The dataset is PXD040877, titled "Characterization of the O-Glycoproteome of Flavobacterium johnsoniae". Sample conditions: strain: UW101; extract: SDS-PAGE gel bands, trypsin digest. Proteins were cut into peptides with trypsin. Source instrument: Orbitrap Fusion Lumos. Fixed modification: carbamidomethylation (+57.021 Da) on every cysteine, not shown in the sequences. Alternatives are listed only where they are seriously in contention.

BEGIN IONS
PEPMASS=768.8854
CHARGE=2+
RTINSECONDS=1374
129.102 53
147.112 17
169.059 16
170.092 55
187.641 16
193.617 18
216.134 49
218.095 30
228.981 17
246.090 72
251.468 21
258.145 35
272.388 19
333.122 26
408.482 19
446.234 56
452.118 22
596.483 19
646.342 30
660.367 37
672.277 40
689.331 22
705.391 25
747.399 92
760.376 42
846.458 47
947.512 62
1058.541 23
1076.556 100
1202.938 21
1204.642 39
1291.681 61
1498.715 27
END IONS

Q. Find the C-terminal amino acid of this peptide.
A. Lysine [K].

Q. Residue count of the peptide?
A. Its length is 14 residues.

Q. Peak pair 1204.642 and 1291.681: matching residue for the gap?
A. The two peaks differ by 87.039; this matches serine (S), residue mass 87.032.

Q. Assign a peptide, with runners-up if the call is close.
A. NMSKETVSTIGNQK [secure]

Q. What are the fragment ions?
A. 129.102 (y1-H2O); 147.112 (y1); 216.134 (int. SK); 218.095 (a2); 246.090 (b2); 258.145 (y2-NH3); 333.122 (b3); 446.234 (y4); 646.342 (y12^2+); 660.367 (y6); 747.399 (y7); 760.376 (parent-NH3^2+); 846.458 (y8); 947.512 (y9); 1058.541 (y10-H2O); 1076.556 (y10); 1204.642 (y11); 1291.681 (y12)